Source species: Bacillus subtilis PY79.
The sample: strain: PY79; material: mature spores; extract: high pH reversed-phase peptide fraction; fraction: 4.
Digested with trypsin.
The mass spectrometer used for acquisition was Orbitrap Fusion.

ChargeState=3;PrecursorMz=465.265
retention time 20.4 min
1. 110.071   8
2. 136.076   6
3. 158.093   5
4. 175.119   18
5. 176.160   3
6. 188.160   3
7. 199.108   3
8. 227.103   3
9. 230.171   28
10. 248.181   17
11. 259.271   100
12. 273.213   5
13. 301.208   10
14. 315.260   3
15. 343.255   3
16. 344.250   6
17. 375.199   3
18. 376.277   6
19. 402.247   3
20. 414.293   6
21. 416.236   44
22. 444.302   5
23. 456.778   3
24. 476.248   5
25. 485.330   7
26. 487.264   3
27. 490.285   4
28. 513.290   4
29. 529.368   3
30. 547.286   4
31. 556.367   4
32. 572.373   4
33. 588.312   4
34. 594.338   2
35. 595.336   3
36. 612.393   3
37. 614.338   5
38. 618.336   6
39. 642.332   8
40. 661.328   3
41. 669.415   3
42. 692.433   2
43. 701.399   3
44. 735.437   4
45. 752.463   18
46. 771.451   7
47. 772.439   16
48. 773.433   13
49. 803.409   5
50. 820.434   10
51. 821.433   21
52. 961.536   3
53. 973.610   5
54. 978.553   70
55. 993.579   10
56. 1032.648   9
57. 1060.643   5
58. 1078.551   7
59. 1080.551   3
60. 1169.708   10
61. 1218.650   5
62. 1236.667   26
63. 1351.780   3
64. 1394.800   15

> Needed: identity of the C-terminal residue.
Arginine (R).

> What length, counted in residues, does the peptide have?
8 residues in total.

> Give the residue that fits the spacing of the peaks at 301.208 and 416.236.
It works out to 115.028, which fits aspartate (D) (residue mass 115.027).

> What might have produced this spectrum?
1. [TMT6plex]-ADPEYGK[TMT6plex]R | very strong, 99%

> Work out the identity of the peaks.
175.12 y1, 752.46 y4, 978.55 y6, 301.21 b1, 416.24 b2, 513.29 b3, 642.33 b4, 158.09 y1-NH3, 572.37 y3-NH3, 735.44 y4-NH3, 961.54 y6-NH3, 273.21 a1, 614.34 a4, 136.08 imm Y, 230.17 cleaved tag

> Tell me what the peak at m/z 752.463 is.
The ion y4 accounts for m/z 752.463: the last 4 residues (YGKR), charge 1+.